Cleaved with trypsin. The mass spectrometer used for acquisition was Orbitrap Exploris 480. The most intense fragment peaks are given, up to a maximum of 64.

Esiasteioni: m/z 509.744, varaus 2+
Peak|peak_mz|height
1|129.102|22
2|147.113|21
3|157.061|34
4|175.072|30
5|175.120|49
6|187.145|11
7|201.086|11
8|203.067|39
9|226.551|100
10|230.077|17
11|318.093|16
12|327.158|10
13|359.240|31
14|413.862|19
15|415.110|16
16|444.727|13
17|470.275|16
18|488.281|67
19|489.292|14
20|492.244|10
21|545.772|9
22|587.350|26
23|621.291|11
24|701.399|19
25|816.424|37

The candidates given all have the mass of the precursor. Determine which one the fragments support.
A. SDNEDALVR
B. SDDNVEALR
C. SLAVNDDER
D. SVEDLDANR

B. b and y ions with a match: 3 for A, 8 for B, 1 for C and 1 for D.

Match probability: 0.99
Identified fragments:
- 175.120: y(1)
- 359.240: y(3)
- 488.281: y(4)
- 587.350: y(5)
- 701.399: y(6)
- 816.424: y(7)
- 203.067: b(2)
- 318.093: b(3)
- 470.275: y(4)-H2O
- 415.110: b(4)-NH3
- 175.072: a(2)
- 201.086: EA internal
- 230.077: DN internal